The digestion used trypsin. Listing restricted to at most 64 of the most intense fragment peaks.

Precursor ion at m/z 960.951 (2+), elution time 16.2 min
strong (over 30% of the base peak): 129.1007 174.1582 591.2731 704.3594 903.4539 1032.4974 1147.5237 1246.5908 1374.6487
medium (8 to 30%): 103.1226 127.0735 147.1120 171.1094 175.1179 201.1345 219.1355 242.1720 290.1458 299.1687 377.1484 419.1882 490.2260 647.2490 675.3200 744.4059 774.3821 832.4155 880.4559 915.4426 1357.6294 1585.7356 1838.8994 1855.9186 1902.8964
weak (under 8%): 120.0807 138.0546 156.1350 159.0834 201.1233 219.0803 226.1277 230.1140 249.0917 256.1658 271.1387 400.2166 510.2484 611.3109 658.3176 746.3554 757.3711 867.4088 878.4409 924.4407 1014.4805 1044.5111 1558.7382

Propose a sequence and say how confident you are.
LGQTM[+15.9949]QVDEAQLTAEDR (99%)

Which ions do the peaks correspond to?
175.1179,y1
230.1140,int(QT)
249.0917,int(TM[+15.9949])
290.1458,y2
299.1687,b3
377.1484,int(QTM[+15.9949])
400.2166,b4
419.1882,y3
490.2260,y4
591.2731,y5
611.3109,b6-CH4SO
704.3594,y6
774.3821,b7
832.4155,y7
903.4539,y8
1014.4805,y9-H2O
1032.4974,y9
1147.5237,y10
1246.5908,y11
1357.6294,y12-NH3
1374.6487,y12
1558.7382,y14-CH4SO

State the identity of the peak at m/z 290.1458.
The annotation at m/z 290.1458 is y2, which stands for the last 2 residues (DR), charge 1+.